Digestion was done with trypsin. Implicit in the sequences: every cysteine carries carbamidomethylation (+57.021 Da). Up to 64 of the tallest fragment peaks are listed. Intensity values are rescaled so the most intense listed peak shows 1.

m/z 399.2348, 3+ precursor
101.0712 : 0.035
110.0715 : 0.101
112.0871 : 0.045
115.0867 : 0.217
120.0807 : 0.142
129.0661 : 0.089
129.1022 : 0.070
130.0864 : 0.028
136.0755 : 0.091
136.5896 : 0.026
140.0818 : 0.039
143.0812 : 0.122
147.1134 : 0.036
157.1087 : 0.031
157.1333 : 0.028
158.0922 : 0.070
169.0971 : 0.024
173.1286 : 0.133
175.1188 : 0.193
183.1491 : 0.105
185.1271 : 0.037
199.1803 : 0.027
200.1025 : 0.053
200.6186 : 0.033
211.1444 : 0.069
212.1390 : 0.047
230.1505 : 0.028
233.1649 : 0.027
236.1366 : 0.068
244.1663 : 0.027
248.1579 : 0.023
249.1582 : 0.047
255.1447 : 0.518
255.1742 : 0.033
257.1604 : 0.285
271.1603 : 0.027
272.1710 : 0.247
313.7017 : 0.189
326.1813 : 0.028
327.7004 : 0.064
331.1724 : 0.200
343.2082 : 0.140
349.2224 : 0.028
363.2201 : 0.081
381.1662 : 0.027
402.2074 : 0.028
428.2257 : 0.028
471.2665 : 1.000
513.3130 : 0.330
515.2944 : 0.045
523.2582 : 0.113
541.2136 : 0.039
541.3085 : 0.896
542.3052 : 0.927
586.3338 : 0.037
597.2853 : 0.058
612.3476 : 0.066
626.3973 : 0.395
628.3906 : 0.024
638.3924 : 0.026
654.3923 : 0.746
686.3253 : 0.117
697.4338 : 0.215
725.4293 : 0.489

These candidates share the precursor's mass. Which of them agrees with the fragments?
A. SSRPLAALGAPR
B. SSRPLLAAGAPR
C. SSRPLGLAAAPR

B
Matching the b and y ions to the spectrum gives 12 for A, 16 for B and 8 for C.

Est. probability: 99%
Marked peaks: y5+ at 471.27, y6+ at 542.31, b5+ at 541.31, b6+ at 654.39, y2-NH3+ at 255.14, b7+ at 725.43, a6+ at 626.40, a5+ at 513.31, y2+ at 272.17, AA-CO internal at 115.09, a7+ at 697.43, b3+ at 331.17, y1+ at 175.12, y3+ at 343.21, AA internal at 143.08, PL-CO internal at 183.15, AG internal at 129.07, b7++ at 363.22, y1-NH3+ at 158.09, PL internal at 211.14, y5++ at 236.14, b6++ at 327.70, AAG internal at 200.10, imm. R-NH3 at 112.09, LA internal at 185.13, AG-CO internal at 101.07, y4++ at 200.62, y1-H2O+ at 157.11, LA-CO internal at 157.13, y3-NH3+ at 326.18, b4+ at 428.23, b5++ at 271.16, y2++ at 136.59, AP internal at 169.10